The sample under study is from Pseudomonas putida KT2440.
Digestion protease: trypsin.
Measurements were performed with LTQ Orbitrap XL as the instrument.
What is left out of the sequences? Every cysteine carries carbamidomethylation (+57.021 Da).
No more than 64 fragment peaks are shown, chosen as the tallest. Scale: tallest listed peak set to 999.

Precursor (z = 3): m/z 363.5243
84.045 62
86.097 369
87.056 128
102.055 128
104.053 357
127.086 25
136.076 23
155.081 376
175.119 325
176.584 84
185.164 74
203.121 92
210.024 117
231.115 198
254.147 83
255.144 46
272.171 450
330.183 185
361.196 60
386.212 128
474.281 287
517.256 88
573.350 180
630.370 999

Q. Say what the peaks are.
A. y1 +R (175.119), y2 +P (272.171), y3 +N (386.212), y4 +M (517.256), b2 +MV (231.115), b3 +V (330.183), y2-17 (255.144), a2 (203.121), immonium E-18 (84.045), immonium L/I (86.097), immonium N (87.056), immonium E (102.055), immonium M (104.053)

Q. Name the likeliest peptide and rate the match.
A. MVVIEMNPR
Confidence: secure, 99%

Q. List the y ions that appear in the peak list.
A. y1, y2, y3 and y4.

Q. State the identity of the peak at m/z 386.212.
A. At m/z 386.212: y3, corresponding to the last 3 residues (NPR), charge 1+.